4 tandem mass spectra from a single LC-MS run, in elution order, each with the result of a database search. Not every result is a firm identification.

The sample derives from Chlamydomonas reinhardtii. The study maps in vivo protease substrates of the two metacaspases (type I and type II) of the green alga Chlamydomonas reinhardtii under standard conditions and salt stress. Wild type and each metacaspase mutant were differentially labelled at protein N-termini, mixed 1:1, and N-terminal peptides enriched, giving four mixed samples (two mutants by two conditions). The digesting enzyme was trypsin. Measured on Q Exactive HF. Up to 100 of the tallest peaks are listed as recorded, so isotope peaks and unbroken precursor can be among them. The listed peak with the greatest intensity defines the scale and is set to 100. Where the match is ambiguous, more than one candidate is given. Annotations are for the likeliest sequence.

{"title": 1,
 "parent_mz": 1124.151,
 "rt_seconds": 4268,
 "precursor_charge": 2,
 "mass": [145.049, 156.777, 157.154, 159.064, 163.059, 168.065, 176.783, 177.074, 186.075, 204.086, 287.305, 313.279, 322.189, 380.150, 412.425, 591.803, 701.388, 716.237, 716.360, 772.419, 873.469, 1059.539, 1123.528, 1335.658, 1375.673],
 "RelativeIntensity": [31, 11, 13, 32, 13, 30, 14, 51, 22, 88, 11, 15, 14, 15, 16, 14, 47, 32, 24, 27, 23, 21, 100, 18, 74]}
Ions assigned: none
Proposed peptides: not identified
Observed mass: 2246.287 Da

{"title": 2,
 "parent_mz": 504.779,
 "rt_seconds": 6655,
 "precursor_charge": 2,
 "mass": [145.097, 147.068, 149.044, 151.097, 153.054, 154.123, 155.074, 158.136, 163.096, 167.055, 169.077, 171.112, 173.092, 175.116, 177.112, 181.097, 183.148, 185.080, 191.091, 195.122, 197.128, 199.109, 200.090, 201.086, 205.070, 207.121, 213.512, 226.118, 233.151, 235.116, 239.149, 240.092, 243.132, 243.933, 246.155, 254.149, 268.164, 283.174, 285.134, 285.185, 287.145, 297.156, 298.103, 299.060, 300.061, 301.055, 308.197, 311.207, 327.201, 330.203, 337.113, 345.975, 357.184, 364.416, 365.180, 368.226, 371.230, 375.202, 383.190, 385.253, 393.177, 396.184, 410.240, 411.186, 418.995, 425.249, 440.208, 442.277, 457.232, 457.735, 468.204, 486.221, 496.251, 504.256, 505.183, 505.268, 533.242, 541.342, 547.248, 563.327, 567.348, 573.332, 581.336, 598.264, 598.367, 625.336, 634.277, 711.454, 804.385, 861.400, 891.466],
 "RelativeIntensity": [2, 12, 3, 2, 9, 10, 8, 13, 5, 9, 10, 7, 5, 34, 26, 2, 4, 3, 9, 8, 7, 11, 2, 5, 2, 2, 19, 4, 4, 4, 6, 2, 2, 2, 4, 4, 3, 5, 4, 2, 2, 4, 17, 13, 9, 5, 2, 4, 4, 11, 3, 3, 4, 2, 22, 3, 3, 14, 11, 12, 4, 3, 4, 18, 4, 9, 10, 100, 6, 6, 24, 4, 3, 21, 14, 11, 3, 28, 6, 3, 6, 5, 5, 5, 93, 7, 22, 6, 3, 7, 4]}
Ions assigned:
- 442.277: y4
- 598.367: y6
- 175.116: y1
- 541.342: y5
- 468.204: b5
- 411.186: b4
- 298.103: b3
- 385.253: y3
- 383.190: a4
- 425.249: y4-NH3
- 171.112: internal LG
- 711.454: y7
- 581.336: y6-NH3
- 254.149: internal VGP
- 327.201: internal LGVG
- 393.177: b4-H2O
- 368.226: y3-NH3
- 268.164: internal GPL
- 243.132: internal EL
Proposed peptides:
- (-17.03)-QGELGVGPLR (confidence 0.85)
Formula: C44H73N13O14; Calculated mass: 1007.5400 Da; Observed mass: 1007.543 Da; Order not shown by the fragments: Q1-E3, P8-L9

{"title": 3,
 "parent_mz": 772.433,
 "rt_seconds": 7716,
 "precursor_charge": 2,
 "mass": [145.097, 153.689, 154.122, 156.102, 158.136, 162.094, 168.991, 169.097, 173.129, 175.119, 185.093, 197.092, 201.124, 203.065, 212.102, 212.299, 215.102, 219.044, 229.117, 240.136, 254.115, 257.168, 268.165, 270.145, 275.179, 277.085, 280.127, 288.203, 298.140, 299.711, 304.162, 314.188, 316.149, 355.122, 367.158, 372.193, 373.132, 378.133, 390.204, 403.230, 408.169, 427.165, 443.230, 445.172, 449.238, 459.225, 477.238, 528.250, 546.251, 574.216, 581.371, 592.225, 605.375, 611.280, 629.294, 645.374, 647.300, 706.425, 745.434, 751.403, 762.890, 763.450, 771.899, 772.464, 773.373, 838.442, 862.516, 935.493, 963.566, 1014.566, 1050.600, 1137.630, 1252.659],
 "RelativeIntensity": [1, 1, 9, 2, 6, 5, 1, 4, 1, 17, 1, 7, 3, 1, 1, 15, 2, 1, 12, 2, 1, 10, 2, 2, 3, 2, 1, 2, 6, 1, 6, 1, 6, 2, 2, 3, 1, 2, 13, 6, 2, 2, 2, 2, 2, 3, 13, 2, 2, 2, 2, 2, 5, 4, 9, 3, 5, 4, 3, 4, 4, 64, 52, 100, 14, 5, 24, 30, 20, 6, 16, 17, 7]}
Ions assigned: none
Proposed peptides: unknown
Observed mass: 1542.851 Da

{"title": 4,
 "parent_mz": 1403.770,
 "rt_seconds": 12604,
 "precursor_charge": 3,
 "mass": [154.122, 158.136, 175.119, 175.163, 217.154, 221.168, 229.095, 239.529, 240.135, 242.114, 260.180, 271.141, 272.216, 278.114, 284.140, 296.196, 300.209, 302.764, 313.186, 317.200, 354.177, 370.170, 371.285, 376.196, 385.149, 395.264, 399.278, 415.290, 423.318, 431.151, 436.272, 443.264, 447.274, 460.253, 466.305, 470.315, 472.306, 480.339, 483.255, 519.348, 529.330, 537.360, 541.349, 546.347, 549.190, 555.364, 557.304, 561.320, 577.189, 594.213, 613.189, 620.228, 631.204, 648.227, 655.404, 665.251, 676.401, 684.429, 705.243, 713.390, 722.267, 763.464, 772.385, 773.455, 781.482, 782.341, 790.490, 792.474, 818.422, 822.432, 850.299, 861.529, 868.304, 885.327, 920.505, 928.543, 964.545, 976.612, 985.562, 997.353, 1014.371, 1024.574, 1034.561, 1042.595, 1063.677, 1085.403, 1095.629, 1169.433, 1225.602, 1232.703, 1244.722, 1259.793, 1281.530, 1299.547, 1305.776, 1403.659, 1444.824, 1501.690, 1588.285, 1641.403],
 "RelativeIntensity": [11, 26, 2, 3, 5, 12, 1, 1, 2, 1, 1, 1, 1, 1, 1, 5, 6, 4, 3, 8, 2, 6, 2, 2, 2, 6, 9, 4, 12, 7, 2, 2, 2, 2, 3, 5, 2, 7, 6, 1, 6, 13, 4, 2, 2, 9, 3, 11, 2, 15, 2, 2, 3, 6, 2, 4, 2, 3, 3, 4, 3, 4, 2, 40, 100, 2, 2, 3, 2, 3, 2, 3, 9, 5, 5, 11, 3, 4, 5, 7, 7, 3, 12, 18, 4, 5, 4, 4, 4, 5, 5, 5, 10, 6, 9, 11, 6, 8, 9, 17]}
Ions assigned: none
Proposed peptides: unknown
Observed mass: 4208.288 Da